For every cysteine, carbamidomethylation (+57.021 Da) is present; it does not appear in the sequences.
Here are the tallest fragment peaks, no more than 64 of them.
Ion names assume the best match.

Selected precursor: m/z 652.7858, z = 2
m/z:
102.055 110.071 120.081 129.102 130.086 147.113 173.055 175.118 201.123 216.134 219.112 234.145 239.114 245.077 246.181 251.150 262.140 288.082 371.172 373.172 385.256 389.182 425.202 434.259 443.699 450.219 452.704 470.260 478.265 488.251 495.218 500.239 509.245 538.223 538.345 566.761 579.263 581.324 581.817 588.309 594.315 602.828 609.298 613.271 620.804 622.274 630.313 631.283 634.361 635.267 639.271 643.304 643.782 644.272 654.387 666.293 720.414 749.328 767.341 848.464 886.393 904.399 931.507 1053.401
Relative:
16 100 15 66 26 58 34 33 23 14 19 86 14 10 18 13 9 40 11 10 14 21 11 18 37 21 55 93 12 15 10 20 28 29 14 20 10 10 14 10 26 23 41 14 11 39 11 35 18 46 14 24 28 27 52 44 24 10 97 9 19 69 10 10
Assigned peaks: 147.113 = y1, 234.145 = y2, 450.219 = y4, 579.263 = y5, 666.293 = y6, 767.341 = y7, 904.399 = y8, 452.704 = y8^2, 509.245 = y9^2, 566.761 = y10^2, 173.055 = b1, 288.082 = b2, 538.223 = b4, 639.271 = b5, 129.102 = y1-H2O, 130.086 = y1-NH3, 216.134 = y2-H2O, 749.328 = y7-H2O, 886.393 = y8-H2O, 443.699 = y8-H2O^2, 500.239 = y9-H2O^2, 1053.401 = b9-H2O, 373.172 = a3, 643.782 = precursor-H2O^2, 644.272 = precursor-NH3^2, 239.114 = int HT, 251.150 = int IH, 102.055 = E immonium, 110.071 = H immonium
Match: (carb)-EDIHTSESESK (0.99)
Calculated monoisotopic mass: 1303.5528 Da
Precursor mass error: +3.3 ppm
Cleavages seen: 9 of 10
Taxon: Homo sapiens
Measured neutral mass: 1303.557 Da
Stretches of unproven order: S8-E9

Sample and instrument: The sample is from Homo sapiens. Recorded for this sample: material: cell line; strain: KURAMOCHI. Digestion enzyme: trypsin. Spectra were acquired by HCD fragmentation.